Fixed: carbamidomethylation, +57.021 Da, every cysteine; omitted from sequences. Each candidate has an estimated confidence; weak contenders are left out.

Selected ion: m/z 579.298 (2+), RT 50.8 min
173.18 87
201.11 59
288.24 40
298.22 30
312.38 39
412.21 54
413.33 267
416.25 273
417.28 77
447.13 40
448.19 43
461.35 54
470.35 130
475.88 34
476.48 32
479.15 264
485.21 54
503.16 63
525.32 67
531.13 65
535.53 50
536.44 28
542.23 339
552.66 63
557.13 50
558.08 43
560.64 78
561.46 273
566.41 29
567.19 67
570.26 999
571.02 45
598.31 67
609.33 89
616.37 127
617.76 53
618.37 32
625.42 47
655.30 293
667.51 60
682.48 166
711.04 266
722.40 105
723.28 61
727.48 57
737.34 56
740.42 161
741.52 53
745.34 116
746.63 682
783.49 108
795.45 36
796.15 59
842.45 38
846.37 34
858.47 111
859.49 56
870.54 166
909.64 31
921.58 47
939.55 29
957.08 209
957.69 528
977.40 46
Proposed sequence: SLSSQIETMR[Label:13C(6)] 0.99
Matched intensity: 51%; Cleavages seen: 8 of 9; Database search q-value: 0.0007; From protein: Collagen alpha-2(V) chain (Col5a2, Q3U962); Residues: 1272-1281; Organism: Mus musculus; Precursor neutral mass: 1156.581 Da
Interpreted peaks: y2 at 312.38, y3 at 413.33, y4 at 542.23, y5 at 655.30, y6 at 783.49, y7 at 870.54, y8 at 957.69, y8^2+ at 479.15, b2 at 201.11, b3 at 288.24, b5 at 503.16, b6 at 616.37, b7 at 745.34, b8 at 846.37, b9 at 977.40, y4-NH3 at 525.32, y8-H2O at 939.55, y8-H2O^2+ at 470.35, b5-H2O at 485.21, b6-H2O at 598.31, b7-H2O at 727.48, a2 at 173.18, precursor-H2O^2+ at 570.26

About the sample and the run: The sample material stems from Mus musculus. Experimental condition: strain: TtT/GF; material: cultured cells; silac mix: vehicle (light) and TGFβ (heavy); fraction: fraction 9. Proteolytic enzyme: trypsin. Measured on LTQ Orbitrap. The fragment scans are low resolution (about ±0.5 m/z).